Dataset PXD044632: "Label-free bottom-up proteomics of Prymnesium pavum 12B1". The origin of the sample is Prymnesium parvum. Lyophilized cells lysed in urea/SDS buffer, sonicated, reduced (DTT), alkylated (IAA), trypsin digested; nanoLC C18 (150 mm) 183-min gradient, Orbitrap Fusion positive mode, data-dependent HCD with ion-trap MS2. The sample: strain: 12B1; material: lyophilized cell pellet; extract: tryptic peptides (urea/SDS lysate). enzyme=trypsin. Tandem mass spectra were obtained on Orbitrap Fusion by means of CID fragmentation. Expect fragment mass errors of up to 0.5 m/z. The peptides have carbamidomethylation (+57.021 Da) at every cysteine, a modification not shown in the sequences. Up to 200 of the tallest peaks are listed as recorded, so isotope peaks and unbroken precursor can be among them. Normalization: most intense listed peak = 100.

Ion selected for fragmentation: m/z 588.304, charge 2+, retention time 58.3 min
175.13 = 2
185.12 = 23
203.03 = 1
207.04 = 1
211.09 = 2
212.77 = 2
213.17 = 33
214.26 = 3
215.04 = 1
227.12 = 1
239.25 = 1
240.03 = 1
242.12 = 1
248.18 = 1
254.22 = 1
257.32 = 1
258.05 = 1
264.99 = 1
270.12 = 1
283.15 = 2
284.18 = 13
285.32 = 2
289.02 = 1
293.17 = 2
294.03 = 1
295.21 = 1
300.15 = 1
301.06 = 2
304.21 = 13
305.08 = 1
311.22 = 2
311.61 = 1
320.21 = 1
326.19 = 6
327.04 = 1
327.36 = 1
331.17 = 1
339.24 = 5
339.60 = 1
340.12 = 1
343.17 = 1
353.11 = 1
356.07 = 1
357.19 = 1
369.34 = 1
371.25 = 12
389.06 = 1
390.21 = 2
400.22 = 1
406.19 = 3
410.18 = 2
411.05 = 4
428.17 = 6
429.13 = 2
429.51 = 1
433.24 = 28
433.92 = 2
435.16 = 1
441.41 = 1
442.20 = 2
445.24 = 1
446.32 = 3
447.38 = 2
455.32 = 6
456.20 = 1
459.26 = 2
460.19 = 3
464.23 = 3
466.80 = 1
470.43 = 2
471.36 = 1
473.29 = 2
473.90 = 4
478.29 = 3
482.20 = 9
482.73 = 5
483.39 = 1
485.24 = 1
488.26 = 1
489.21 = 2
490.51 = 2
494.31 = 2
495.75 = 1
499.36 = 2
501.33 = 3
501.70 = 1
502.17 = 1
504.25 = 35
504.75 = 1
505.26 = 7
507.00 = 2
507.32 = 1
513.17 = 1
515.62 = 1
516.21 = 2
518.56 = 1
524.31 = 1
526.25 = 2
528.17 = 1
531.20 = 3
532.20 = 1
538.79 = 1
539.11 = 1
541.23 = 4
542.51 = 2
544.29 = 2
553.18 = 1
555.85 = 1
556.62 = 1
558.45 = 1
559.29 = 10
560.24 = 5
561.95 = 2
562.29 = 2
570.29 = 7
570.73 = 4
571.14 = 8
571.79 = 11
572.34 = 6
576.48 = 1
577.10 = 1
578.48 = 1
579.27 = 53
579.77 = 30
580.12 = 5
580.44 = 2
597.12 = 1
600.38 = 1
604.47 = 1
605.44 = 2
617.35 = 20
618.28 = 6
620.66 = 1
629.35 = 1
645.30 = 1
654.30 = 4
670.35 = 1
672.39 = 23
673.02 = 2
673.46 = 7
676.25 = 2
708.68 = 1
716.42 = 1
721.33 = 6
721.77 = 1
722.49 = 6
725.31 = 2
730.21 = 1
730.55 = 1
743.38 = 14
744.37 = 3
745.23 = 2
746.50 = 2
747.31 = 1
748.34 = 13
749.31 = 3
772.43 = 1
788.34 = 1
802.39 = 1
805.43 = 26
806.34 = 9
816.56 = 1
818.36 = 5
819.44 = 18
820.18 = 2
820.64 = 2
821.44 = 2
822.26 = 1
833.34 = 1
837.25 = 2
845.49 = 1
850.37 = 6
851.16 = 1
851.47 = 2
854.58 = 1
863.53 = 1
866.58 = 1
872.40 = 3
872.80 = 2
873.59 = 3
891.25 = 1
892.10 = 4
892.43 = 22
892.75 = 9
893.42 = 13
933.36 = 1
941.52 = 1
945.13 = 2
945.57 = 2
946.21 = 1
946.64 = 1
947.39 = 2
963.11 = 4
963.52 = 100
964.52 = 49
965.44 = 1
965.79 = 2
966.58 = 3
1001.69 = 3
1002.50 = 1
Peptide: VIASGMLAEER
How sure: very strong, 99%
Competing matches: none in contention
PTMs: none
Molecular formula: C49H86N14O17S
Explained intensity: 57%
Species: Prymnesium parvum
Precursor neutral mass: 1174.593 Da
Order not fixed by the main ion series: V1-I2, E10-R11
What each peak is: 304.21: y2, 433.24: y3, 504.25: y4, 617.35: y5, 748.34: y6, 805.43: y7, 892.43: y8, 963.52: y9, 482.20: y9^2, 213.17: b2, 284.18: b3, 371.25: b4, 428.17: b5, 559.29: b6, 672.39: b7, 743.38: b8, 872.40: b9, 410.18: b5-H2O, 541.23: b6-H2O, 654.30: b7-H2O, 185.12: a2, 579.27: precursor-H2O^2, 429.13: b5+i, 560.24: b6+i, 618.28: y5+i, 744.37: b8+i, 749.31: y6+i, 806.34: y7+i, 964.52: y9+i